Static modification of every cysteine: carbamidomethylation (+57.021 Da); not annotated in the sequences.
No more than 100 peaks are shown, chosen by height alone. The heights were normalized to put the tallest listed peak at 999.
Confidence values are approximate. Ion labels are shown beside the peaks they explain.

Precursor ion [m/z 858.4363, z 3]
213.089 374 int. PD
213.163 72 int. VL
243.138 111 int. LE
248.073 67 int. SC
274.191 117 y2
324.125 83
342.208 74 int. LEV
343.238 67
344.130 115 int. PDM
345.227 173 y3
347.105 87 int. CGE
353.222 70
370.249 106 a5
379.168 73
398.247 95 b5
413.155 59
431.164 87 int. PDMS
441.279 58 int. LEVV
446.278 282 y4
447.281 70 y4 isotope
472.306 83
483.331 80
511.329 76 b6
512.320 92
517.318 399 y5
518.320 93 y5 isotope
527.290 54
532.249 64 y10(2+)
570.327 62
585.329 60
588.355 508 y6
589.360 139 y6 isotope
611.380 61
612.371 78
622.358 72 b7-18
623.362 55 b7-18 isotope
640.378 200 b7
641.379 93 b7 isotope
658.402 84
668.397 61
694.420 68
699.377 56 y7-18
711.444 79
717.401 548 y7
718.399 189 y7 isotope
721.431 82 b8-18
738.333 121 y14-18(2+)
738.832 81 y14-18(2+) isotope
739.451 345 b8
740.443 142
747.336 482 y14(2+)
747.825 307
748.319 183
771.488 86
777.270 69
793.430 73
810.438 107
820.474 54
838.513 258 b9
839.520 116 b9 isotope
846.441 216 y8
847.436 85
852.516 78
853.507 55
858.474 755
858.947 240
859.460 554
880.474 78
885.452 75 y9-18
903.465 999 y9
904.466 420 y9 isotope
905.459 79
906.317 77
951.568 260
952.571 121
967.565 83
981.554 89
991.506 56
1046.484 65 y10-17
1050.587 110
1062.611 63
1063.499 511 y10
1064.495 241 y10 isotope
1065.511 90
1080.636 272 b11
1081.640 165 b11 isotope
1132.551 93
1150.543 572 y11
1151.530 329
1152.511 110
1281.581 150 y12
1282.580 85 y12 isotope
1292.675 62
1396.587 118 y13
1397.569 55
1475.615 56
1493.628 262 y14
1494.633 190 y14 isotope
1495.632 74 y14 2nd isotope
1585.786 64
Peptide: AGVGLLEVVLEPDMSCGEEAATAVR
Reliability: 99%
PTMs: only the fixed ones
Chemical formula: C108H181N29O39S2
Theoretical neutral mass: 2572.2513 Da
Explained intensity: 64%
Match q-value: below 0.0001
Protein: Glutamyl-tRNA(Gln) amidotransferase subunit B, mitochondrial (GATB, O75879)
Residues: 213-237
Residues the ladder does not order: A1-L5, L10-E11, V24-R25

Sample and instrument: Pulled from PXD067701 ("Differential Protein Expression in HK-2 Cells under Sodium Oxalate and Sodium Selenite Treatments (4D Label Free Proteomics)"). Taxonomy: Homo sapiens. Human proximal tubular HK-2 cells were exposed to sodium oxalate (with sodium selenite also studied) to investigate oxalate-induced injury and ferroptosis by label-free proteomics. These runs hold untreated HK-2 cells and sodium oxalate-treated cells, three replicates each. Conditions of this sample: strain: HK-2; material: cells. Peptides were produced with trypsin as the protease. Spectra were recorded on Q Exactive using HCD fragmentation.